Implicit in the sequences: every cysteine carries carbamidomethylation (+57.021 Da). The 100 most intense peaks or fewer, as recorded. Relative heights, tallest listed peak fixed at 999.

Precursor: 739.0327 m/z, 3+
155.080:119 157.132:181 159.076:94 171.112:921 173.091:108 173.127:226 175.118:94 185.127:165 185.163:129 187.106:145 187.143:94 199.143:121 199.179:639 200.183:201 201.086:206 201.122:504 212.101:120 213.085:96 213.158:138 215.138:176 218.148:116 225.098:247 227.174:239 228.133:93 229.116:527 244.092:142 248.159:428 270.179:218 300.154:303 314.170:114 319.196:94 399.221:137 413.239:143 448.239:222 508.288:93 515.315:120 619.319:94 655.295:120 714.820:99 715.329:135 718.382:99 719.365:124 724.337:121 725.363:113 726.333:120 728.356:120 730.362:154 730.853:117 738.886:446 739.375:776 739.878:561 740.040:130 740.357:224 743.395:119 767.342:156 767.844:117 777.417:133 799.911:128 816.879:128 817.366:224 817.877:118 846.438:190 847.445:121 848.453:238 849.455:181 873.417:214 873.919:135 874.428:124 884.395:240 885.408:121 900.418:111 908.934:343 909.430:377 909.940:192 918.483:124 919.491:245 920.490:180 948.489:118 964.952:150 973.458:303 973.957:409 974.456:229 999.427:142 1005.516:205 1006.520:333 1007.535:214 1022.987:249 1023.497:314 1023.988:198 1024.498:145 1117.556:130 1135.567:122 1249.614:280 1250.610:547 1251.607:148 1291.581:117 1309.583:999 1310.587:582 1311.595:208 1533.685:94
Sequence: AVVEALVSHPNVN[+0.9840]ASYN[+0.9840]AETK [0.95]
PTMs: deamidation on N13 and deamidation on N17 | Matched intensity: 39% | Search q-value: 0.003
Explained peaks: b2 at 171.112; y2 at 248.159; b3 at 270.179; internal VEA at 300.154; internal EAL at 314.170; b4 at 399.221; internal VEAL at 413.239; y4 at 448.239; y12²⁺ at 655.295; y13-H2O²⁺ at 714.820; y6 at 726.333; y14²⁺ at 767.342; y14²⁺+i at 767.844; y15²⁺ at 816.879; y16²⁺ at 873.417; y16²⁺+i at 873.919; y16²⁺+2i at 874.428; y8 at 884.395; y17-NH3²⁺ at 900.418; y17²⁺ at 908.934; y17²⁺+i at 909.430; y18-NH3²⁺ at 964.952; y18²⁺ at 973.458; y18²⁺+i at 973.957; y18²⁺+2i at 974.456; y9 at 999.427; y19²⁺ at 1022.987; y19²⁺+i at 1023.497; y12-H2O at 1291.581; y12 at 1309.583; y12+i at 1310.587; y12+2i at 1311.595; y14 at 1533.685

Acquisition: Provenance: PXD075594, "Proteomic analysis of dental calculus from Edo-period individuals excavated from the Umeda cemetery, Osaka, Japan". Experimental condition: organism: Homo sapiens; material: dental calculus (archaeological). The peptides come from proteins digested with trypsin. The instrument was Q Exactive Plus, and the fragmentation method was HCD.